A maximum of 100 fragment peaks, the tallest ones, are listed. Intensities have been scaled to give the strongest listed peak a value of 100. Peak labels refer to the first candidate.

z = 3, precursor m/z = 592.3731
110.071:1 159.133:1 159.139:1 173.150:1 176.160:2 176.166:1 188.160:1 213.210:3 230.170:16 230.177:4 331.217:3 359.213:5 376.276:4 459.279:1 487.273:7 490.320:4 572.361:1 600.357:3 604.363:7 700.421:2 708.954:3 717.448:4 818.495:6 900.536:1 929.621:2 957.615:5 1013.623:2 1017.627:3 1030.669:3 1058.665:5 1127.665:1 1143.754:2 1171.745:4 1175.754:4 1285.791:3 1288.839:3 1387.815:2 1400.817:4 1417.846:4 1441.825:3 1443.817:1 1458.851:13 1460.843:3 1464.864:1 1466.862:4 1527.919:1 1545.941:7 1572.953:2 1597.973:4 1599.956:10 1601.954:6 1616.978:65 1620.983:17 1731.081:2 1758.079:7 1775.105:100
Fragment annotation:
y1 376.276
y2 490.320
y3 604.363
y4 717.448
y5 818.495
y6 1175.754
y7 1288.839
y8^2 708.954
b1 359.213
b2 487.273
b3 600.357
b4 957.615
b5 1058.665
b6 1171.745
b7 1285.791
b8^2 700.421
a1 331.217
a2 459.279
a3 572.361
a4 929.621
a5 1030.669
a6 1143.754
prec 1775.105
whole tag 230.170
Call: [+229.1629]-EQIK[+229.1629]TLNNK[+229.1629] - firm
Monoisotopic mass: 1774.0921 Da
Mass error: +3.0 ppm
Explained intensity: 52%

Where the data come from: Species sampled: Homo sapiens. The sample: material: esophageal biopsy; multiplexed: Barrett's esophagus, paired adjacent normal and non-Barrett's control biopsies. Proteins were proteolysed with trypsin. Acquisition was done on Q Exactive HF-X. Fragment peaks have been charge-reduced to 1+ wherever their charge could be determined.